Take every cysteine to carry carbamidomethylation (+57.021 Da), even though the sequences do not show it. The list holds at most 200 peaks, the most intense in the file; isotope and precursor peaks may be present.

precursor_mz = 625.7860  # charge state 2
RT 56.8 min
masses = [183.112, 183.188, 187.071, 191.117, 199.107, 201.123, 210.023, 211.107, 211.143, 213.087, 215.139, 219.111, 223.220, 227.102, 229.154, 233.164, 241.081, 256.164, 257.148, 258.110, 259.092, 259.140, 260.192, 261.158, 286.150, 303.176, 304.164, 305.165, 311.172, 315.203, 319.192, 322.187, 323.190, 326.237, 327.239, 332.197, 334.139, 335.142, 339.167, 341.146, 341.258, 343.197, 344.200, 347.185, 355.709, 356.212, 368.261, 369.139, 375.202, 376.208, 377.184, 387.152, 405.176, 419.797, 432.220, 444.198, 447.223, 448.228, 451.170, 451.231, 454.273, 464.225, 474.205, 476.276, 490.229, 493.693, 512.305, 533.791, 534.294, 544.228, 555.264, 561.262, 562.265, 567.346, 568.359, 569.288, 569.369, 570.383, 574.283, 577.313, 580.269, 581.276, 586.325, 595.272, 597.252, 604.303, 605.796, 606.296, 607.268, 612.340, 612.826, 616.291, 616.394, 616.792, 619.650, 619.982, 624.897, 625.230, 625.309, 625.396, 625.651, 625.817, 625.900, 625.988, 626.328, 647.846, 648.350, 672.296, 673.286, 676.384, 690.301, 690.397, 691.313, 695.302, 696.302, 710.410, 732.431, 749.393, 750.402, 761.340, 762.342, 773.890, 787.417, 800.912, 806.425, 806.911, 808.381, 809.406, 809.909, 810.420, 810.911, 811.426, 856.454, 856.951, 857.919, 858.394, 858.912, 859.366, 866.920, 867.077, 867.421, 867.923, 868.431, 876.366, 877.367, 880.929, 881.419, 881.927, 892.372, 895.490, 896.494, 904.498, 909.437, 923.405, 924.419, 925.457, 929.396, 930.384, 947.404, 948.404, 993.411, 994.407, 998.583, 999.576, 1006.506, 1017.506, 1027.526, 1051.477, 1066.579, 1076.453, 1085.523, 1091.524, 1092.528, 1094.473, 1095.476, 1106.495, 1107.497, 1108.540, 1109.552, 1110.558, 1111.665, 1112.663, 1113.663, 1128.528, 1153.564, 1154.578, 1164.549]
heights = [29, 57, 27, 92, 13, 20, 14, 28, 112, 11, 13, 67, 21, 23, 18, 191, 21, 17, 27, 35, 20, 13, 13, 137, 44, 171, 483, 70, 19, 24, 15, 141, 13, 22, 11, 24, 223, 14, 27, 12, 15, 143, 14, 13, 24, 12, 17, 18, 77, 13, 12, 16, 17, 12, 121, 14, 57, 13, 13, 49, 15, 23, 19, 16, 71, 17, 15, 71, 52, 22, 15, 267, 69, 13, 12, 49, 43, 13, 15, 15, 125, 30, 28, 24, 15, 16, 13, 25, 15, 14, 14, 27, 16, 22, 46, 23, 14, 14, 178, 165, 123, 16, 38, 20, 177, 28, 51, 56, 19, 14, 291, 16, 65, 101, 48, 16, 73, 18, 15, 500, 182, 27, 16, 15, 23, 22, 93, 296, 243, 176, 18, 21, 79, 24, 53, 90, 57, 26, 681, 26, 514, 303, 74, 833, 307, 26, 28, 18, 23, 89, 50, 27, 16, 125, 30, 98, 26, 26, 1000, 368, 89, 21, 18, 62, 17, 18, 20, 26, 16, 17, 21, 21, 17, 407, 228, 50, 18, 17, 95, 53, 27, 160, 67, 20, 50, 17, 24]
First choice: [Carbamyl]-LFADAEEEQR
Estimated probability: 0.99
Molecular formula: C52H79N15O21
Calculated monoisotopic mass: 1249.5575 Da
Bond coverage: 9 of 9
Source protein: Vesicle-fusing ATPase (NSF, P46459)
Protein's organism: Homo sapiens
Observed mass: 1249.557 Da
Residues whose order the peaks leave open: none
Fragment ions:
internal-AD	187.07
internal-FA-CO	191.12
internal-FA	219.11
internal-EE-H2O	241.08
internal-EQ	258.11
internal-EE	259.09
y2	303.18
b2	304.16
b2 isotope	305.17
internal-FAD	334.14
internal-FAD isotope	335.14
internal-EEQ-H2O	369.14
b3	375.20
b3 isotope	376.21
internal-EEQ	387.15
internal-FADA	405.18
y3	432.22
y8++	474.21
b4	490.23
b5	561.26
b5 isotope	562.27
b6-H2O	672.30
b6	690.30
y6	761.34
y6 isotope	762.34
y7	876.37
y7 isotope	877.37
y8-H2O	929.40
b8-H2O	930.38
y8	947.40
y8 isotope	948.40
b9	1076.45
y9	1094.47
y9 isotope	1095.48

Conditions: Species of origin: Homo sapiens. Experimental condition: strain: BT-474; material: cultured breast cancer cells; extract: full proteome, hydrophilic strong anion exchange fractionation; fraction: 21. Protein digestion was performed with trypsin. The fragments were produced by HCD.